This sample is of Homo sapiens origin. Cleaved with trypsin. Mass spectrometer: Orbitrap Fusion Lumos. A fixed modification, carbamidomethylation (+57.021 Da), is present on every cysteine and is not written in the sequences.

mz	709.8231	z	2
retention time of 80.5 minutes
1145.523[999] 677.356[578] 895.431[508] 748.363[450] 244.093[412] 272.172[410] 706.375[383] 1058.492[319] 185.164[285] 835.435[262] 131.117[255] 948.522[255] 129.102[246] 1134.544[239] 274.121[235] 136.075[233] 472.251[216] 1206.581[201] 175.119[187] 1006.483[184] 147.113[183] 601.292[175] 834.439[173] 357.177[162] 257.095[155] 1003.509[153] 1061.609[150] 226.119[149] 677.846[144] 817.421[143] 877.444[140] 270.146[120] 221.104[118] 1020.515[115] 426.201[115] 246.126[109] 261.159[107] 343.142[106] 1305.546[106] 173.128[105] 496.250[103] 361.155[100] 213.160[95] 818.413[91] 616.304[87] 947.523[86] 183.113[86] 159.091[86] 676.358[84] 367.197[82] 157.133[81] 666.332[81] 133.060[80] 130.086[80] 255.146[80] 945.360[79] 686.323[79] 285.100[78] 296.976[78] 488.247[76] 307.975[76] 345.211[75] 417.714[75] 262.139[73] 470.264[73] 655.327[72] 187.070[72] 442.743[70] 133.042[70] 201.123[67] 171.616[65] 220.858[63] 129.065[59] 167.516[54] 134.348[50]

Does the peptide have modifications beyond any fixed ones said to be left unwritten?
No modification to report.

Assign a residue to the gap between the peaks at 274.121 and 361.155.
The step is 87.034; serine (S) has residue mass 87.032 and matches it.

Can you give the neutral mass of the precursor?
1417.632 Da, calculated as (m/z − 1.00728) × 2.

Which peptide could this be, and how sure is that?
LCSYFFEAEPR
P(correct): 99%

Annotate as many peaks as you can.
y9 1145.523
y7 895.431
y6 748.363
y2 272.172
y8 1058.492
b2 274.121
Y immonium 136.075
y4 472.251
y1 175.119
y5 601.292
a2 246.126
b3-H2O 343.142
y10 1305.546
b3 361.155
y2-NH3 255.146
C(cam) immonium 133.042

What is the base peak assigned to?
It is y9 at m/z 1145.523: the last 9 residues (SYFFEAEPR), charge 1+.

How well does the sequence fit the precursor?
Calculated m/z 709.8241 implies an error of -1.4 ppm.

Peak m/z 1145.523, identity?
The peak at m/z 1145.523 is assigned to y9, which represents the last 9 residues (SYFFEAEPR), charge 1+.

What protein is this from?
Retinol-binding protein 3 (RBP3, P10745), residues 796 to 806.